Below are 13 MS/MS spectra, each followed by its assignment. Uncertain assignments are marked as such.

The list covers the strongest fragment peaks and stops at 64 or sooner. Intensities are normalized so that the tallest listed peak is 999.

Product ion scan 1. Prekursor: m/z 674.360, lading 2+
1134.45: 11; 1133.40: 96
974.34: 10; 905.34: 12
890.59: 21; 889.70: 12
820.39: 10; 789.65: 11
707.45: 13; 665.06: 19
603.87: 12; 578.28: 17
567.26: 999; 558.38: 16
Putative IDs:
1) TIPSEIEGFQVK (0.90)
Ions assigned: y(5)+ 578.28, y(10)+ 1133.40, y(10)++ 567.26, y(10)+ isotope 1134.45

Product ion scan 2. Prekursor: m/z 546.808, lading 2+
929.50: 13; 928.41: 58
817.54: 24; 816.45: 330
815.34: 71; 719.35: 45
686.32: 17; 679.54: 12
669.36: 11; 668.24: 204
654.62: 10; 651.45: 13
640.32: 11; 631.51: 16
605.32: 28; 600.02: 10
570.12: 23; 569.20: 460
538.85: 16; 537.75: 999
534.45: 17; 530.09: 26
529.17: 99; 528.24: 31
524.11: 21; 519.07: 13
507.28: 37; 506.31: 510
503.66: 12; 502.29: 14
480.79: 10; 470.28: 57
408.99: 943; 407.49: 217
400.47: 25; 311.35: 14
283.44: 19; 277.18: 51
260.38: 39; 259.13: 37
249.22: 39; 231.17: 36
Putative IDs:
1) EFPNVVFLK (0.99)
Organism: Bemisia tabaci
Ions assigned: y(2)+ +LK 260.38, y(3)+ +F 407.49, y(4)+ +V 506.31, y(5)+ +V 605.32, y(6)+ +N 719.35, y(7)+ +P 816.45, y(7)++ 408.99, b(2)+ +EF 277.18, b(2)-H2O+ 259.13, b(4)-H2O+ 470.28, b(5)-H2O+ 569.20, b(6)-H2O+ 668.24, b(7)-H2O+ 815.34, b(8)-H2O+ 928.41, a(2)+ 249.22, parent-H2O++ 537.75, y(4)+ isotope 507.28, y(7)+ isotope 817.54

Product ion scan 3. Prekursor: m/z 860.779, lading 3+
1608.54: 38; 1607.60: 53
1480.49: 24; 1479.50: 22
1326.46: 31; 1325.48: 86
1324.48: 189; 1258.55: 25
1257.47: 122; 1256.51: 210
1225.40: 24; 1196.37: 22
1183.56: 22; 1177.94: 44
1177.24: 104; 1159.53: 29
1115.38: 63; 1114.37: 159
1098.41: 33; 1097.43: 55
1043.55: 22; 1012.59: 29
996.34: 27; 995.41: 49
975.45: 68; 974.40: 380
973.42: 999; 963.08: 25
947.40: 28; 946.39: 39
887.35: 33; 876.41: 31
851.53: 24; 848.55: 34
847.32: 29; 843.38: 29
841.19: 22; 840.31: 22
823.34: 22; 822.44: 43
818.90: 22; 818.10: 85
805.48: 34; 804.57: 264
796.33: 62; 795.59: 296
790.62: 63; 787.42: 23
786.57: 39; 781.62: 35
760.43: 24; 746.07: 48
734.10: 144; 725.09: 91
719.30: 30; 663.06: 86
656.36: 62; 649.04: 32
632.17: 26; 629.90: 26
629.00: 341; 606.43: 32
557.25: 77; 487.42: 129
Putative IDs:
1) VKPGTNC(mmts)LSPAPLPSVPGYVSPTPR (0.99)
Organism: Bemisia tabaci
Ions assigned: y(5)+ 557.25, y(6)+ +V 656.36, y(8)+ +GY 876.41, y(9)+ +P 973.42, y(9)++ 487.42, y(11)+ +SV 1159.53, y(12)+ +P 1256.51, y(12)++ 629.00, y(14)++ +PL 734.10, y(16)++ +PA 818.10, y(23)++ 1177.24, b(9)+ 946.39, b(10)+ +P 1043.55, b(11)+ +A 1114.37, b(12)++ +P 606.43, b(13)+ +L 1324.48, b(13)++ 663.06, b(16)+ +PSV 1607.60, b(16)++ 804.57, b(19)++ +PGY 963.08, b(20)++ +V 1012.59, b(11)-NH3+ 1097.43, y(14)-H2O++ or y(14)-NH3++ 725.09, b(9)+ isotope 947.40, y(9)+ isotope 974.40, b(11)-NH3+ isotope 1098.41, b(11)+ isotope 1115.38, y(12)+ isotope 1257.47, b(13)+ isotope 1325.48, b(16)+ isotope 1608.54

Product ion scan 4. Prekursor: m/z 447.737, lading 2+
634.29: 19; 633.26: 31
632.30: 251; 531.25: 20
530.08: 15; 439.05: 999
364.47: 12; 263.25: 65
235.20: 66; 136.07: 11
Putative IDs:
1) YVTVEQR (0.90)
Ions assigned: y(5)+ 632.30, b(2)+ +YV 263.25, a(2)+ 235.20, parent-H2O++ 439.05, y(5)+ isotope 633.26

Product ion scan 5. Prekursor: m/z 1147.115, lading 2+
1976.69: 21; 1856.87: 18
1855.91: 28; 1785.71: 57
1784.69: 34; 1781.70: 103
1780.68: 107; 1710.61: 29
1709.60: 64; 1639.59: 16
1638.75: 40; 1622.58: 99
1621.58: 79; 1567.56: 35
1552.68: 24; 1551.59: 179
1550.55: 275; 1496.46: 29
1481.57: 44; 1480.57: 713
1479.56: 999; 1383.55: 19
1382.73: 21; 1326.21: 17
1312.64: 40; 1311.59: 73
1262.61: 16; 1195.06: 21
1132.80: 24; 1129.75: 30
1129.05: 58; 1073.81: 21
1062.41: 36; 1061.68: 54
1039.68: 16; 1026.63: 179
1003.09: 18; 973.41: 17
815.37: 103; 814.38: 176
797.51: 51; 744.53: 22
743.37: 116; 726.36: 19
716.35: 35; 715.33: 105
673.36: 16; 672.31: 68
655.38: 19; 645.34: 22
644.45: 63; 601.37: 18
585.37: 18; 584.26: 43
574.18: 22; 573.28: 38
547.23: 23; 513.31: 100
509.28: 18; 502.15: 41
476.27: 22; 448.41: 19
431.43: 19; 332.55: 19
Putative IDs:
1) VAAPVAYAAPAYSTYAAAAPVVAK (0.99)
Organism: Bemisia tabaci
Ions assigned: y(5)+ 513.31, y(6)+ +A 584.26, y(7)+ +A 655.38, y(8)+ +A 726.36, y(9)+ +A 797.51, y(11)+ +TY 1061.68, y(13)+ +YS 1311.59, y(14)+ +A 1382.73, y(15)+ +P 1479.56, y(16)+ +A 1550.55, y(18)+ +YA 1784.69, y(19)+ +A 1855.91, y(21)++ +PV 1026.63, b(6)+ 509.28, b(7)+ +Y 672.31, b(8)+ +A 743.37, b(9)+ +A 814.38, b(15)+ 1496.46, b(16)+ +A 1567.56, b(17)+ +A 1638.75, b(18)+ +A 1709.60, b(19)+ +A 1780.68, b(21)+ +PV 1976.69, a(7)+ 644.45, a(8)+ 715.33, y(6)+ isotope 585.37, b(7)+ isotope 673.36, b(8)+ isotope 744.53, b(9)+ isotope 815.37, y(13)+ isotope 1312.64, y(14)+ isotope 1383.55, y(15)+ isotope 1480.57, y(16)+ isotope 1551.59, b(17)+ isotope 1639.59, b(18)+ isotope 1710.61, b(19)+ isotope 1781.70, y(19)+ isotope 1856.87

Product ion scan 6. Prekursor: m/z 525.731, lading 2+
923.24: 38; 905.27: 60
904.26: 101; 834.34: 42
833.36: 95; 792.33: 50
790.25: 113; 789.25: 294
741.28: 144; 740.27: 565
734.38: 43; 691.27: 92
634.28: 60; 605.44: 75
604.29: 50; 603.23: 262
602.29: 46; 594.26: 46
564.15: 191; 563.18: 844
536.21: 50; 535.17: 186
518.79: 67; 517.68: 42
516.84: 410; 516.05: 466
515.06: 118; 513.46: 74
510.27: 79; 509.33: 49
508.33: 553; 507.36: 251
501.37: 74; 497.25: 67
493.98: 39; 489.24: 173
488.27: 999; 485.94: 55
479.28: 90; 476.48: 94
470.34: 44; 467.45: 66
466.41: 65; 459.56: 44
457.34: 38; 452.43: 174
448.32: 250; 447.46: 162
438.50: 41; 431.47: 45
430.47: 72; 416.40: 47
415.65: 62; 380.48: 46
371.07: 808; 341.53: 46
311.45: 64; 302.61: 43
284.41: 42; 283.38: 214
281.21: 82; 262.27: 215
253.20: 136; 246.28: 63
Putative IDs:
1) FYHDPEDK (0.98)
Organism: Bemisia tabaci
Ions assigned: y(2)+ +DK 262.27, y(4)+ +PE 488.27, y(5)+ +D 603.23, y(6)+ +H 740.27, y(6)++ 371.07, b(4)+ 563.18, b(6)+ +PE 789.25, b(7)+ +D 904.26, a(4)+ 535.17, y(4)+ isotope 489.24, b(4)+ isotope 564.15, y(5)+ isotope 604.29, y(6)+ isotope 741.28, b(6)+ isotope 790.25, b(7)+ isotope 905.27

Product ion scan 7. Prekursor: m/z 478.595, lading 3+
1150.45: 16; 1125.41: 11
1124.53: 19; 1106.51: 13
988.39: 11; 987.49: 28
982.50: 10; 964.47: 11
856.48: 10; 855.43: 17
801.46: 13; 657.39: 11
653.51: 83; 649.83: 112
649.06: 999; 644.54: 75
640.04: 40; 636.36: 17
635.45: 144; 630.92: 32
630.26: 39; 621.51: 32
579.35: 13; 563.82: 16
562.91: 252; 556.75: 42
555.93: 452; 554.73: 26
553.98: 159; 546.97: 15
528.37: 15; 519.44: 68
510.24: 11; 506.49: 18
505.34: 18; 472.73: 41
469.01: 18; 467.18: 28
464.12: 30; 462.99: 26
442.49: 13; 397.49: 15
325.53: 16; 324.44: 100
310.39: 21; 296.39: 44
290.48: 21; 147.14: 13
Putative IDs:
1) HWVRPTFLSYK (0.99)
Organism: Bemisia tabaci
Ions assigned: y(2)+ +YK 310.39, y(9)++ 555.93, y(10)++ +W 649.06, b(2)+ +HW 324.44, b(4)++ +VR 290.48, b(7)++ +PTF 462.99, b(8)++ +L 519.44, b(9)++ +S 562.91, b(10)++ +Y 644.54, y(10)-H2O++ 640.04, b(9)-H2O++ 553.98, b(10)-H2O++ 635.45, a(2)+ 296.39, parent-H2O+++ 472.73

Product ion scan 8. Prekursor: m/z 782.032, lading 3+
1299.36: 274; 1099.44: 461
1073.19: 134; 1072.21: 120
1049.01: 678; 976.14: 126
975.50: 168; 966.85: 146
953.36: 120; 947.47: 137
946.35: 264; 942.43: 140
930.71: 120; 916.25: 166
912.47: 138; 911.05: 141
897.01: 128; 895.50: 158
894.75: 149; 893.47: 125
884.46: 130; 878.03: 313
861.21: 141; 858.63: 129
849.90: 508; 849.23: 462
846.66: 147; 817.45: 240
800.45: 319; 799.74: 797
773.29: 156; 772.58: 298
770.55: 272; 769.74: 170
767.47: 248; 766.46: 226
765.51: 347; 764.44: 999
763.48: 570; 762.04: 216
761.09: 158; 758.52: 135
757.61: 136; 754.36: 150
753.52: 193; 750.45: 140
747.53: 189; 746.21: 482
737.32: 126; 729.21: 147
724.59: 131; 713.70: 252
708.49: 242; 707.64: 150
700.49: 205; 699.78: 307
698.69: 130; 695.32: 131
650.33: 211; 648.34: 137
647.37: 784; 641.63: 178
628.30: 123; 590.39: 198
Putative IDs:
1) TPFTLGFEC(mmts)AGEVEAVGENVTK (0.90)
Organism: Bemisia tabaci
Ions assigned: y(5)+ 590.39, y(6)+ +G 647.37, y(7)+ +V 746.21, y(8)+ +A 817.45, y(9)+ +E 946.35, b(8)+ 893.47, b(12)+ 1299.36, b(12)++ 650.33, b(13)++ +V 699.78, b(15)++ +EA 799.74, b(16)++ +V 849.23, b(17)++ +G 878.03, b(18)++ +E 942.43, b(20)++ +NV 1049.01, b(21)++ +T 1099.44, b(7)+ or b(14)++ 764.44, y(6)+ isotope 648.34, y(9)+ isotope 947.47

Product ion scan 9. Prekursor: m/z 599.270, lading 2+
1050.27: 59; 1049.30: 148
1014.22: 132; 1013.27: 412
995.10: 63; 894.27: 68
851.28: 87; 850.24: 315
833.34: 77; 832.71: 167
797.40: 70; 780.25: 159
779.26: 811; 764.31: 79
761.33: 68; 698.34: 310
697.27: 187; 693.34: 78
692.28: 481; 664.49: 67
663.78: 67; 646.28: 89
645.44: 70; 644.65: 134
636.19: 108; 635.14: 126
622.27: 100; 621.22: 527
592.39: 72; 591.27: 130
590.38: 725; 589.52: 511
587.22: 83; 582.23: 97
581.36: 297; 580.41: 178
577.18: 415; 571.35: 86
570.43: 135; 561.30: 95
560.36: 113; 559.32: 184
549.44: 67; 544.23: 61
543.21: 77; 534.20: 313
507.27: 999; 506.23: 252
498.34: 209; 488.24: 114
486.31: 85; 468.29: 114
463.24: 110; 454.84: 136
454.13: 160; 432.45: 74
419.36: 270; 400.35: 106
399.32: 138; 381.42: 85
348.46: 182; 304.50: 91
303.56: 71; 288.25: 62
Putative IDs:
1) AIYASASDDER (0.99)
Organism: Bemisia tabaci
Ions assigned: y(4)+ 534.20, y(5)+ +S 621.22, y(6)+ +A 692.28, y(7)+ +S 779.26, y(8)+ +A 850.24, y(9)+ +Y 1013.27, y(9)++ 507.27, b(5)+ 506.23, b(6)+ +A 577.18, b(7)+ +S 664.49, b(9)+ +DD 894.27, y(8)-NH3+ 833.34, b(5)-H2O+ 488.24, b(6)-H2O+ 559.32, b(7)-H2O+ 646.28, b(4)+ or y(3)+ 419.36, parent-H2O++ 590.38, y(5)+ isotope 622.27, y(6)+ isotope 693.34, y(7)+ isotope 780.25, y(8)+ isotope 851.28, y(9)+ isotope 1014.22

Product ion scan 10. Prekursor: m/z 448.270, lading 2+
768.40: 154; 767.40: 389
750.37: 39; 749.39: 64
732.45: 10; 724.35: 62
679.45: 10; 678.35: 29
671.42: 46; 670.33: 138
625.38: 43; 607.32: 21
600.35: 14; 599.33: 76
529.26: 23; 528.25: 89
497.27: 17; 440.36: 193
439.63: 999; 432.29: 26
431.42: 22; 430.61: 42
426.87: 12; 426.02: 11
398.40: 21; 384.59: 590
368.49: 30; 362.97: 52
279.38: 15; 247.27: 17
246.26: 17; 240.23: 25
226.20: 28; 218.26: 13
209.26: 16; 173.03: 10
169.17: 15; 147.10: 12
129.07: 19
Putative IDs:
1) KPAAPAAAAK (0.80)
2) KPAAAAPAAK (0.10)
Different peptides fit this precursor.
Ions assigned, assuming the first: y(1)+ +K 147.10, y(6)+ 528.25, y(7)+ +A 599.33, y(8)+ +A 670.33, y(9)+ +P 767.40, y(9)++ 384.59, b(2)+ +KP 226.20, b(7)+ 607.32, b(8)+ +A 678.35, b(9)+ +A 749.39, parent-H2O++ 439.63, y(6)+ isotope 529.26, y(7)+ isotope 600.35, y(8)+ isotope 671.42, b(8)+ isotope 679.45, y(9)+ isotope 768.40

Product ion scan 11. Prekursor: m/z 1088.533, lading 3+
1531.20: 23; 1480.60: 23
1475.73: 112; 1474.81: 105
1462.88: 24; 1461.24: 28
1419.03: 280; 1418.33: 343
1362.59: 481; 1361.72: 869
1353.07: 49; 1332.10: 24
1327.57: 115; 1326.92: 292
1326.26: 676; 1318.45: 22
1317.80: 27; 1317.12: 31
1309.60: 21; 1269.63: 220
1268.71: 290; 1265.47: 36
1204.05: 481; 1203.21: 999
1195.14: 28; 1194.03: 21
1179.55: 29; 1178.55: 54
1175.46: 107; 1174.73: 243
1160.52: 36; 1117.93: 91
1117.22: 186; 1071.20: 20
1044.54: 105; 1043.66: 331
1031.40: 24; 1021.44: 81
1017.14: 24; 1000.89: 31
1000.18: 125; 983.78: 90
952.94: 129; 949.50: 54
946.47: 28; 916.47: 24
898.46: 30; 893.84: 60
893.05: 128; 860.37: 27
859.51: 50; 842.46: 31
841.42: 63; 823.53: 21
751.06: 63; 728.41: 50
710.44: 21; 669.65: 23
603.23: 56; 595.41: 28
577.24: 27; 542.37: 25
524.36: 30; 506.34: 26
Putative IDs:
1) TTILLADMGDFSTINAVYSENFKEPYPAR (0.99)
Organism: Bemisia tabaci
Ions assigned: y(4)+ 506.34, y(5)+ +P 603.23, y(12)++ 751.06, y(15)++ +NAV 893.05, y(16)++ +I 949.50, y(17)++ +T 1000.18, y(18)++ +S 1043.66, y(19)++ +F 1117.22, y(20)++ +D 1174.73, y(21)++ +G 1203.21, y(22)++ +M 1268.71, y(23)++ +D 1326.26, y(24)++ +A 1361.72, y(25)++ +L 1418.33, y(26)++ +L 1474.81, y(26)+++ 983.78, y(27)++ +I 1531.20, y(27)+++ 1021.44, b(5)+ 542.37, b(7)+ +AD 728.41, b(8)+ +M 859.51, b(9)+ +G 916.47, b(10)+ +D 1031.40, b(11)+ +F 1178.55, b(12)+ +S 1265.47, b(26)++ 1461.24, b(5)-H2O+ 524.36, b(6)-H2O+ 595.41, b(7)-H2O+ 710.44, b(8)-H2O+ 841.42, b(9)-H2O+ 898.46, b(11)-H2O+ 1160.52, b(11)+ isotope 1179.55

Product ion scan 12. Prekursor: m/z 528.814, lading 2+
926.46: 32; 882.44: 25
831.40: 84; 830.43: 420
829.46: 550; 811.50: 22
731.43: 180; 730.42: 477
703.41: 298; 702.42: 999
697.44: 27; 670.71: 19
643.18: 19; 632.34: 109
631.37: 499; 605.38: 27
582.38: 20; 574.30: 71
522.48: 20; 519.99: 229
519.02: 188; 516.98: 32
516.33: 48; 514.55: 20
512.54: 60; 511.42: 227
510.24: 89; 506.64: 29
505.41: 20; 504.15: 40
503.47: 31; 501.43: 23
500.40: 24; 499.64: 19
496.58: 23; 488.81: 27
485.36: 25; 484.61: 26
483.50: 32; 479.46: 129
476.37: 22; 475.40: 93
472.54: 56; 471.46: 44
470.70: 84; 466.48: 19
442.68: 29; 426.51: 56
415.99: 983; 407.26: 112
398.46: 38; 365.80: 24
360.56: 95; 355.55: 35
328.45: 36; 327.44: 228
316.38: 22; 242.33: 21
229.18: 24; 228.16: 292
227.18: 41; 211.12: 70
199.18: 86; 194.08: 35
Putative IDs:
1) VQVVGVDGKR (0.99)
Organism: Bemisia tabaci
Ions assigned: y(4)+ 475.40, y(5)+ +V 574.30, y(6)+ +G 631.37, y(7)+ +V 730.42, y(7)++ 365.80, y(8)+ +V 829.46, y(9)++ +Q 479.46, b(2)+ +VQ 228.16, b(6)+ 582.38, b(7)+ +D 697.44, b(9)+ +GK 882.44, y(8)-H2O+ 811.50, b(2)-NH3+ 211.12, parent-H2O++ 519.99, y(4)+ isotope 476.37, y(6)+ isotope 632.34, y(7)+ isotope 731.43

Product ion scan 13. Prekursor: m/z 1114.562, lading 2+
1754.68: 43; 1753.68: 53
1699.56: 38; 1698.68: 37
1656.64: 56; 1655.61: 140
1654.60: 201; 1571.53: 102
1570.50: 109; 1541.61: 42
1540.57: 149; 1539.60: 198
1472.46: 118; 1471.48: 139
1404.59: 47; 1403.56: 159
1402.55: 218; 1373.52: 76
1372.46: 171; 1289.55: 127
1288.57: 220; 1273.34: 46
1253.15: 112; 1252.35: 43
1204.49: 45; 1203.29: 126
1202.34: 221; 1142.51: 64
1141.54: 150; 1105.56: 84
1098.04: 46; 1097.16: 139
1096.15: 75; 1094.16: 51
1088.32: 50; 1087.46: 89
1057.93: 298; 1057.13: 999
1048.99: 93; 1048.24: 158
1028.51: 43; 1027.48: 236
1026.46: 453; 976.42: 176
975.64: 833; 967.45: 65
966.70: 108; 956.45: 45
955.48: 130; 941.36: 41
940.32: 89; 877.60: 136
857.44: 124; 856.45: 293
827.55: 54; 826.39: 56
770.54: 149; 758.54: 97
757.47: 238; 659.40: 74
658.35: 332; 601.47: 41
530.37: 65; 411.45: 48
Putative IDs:
1) DYPVVDHNFDAVVVGAGGAGLR (0.99)
Ions assigned: y(6)+ 530.37, y(8)+ +GA 658.35, y(9)+ +V 757.47, y(10)+ +V 856.45, y(11)+ +V 955.48, y(12)+ +A 1026.46, y(13)+ +D 1141.54, y(14)+ +F 1288.57, y(15)+ +N 1402.55, y(16)+ +H 1539.60, y(16)++ 770.54, y(17)+ +D 1654.60, y(18)+ +V 1753.68, y(18)++ 877.60, y(20)++ +PV 975.64, y(21)++ +Y 1057.13, b(7)+ 826.39, b(8)+ +N 940.32, b(9)+ +F 1087.46, b(10)+ +D 1202.34, b(11)+ +A 1273.34, b(12)+ +V 1372.46, b(13)+ +V 1471.48, b(14)+ +V 1570.50, b(16)+ +GA 1698.68, parent-H2O++ 1105.56, y(8)+ isotope 659.40, y(9)+ isotope 758.54, y(10)+ isotope 857.44, b(8)+ isotope 941.36, y(11)+ isotope 956.45, y(12)+ isotope 1027.48, b(9)+ isotope 1088.32, y(13)+ isotope 1142.51, b(10)+ isotope 1203.29, y(14)+ isotope 1289.55, b(12)+ isotope 1373.52, y(15)+ isotope 1403.56, b(13)+ isotope 1472.46, y(16)+ isotope 1540.57, b(14)+ isotope 1571.53, y(17)+ isotope 1655.61, b(16)+ isotope 1699.56, y(18)+ isotope 1754.68

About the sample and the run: Biological source: Bemisia tabaci. Conditions of this sample: material: whole adult insects; medium: cotton seedlings. The digestion used trypsin. Spectrometer: LTQ Orbitrap Velos. Fragment tolerance: 0.5 m/z.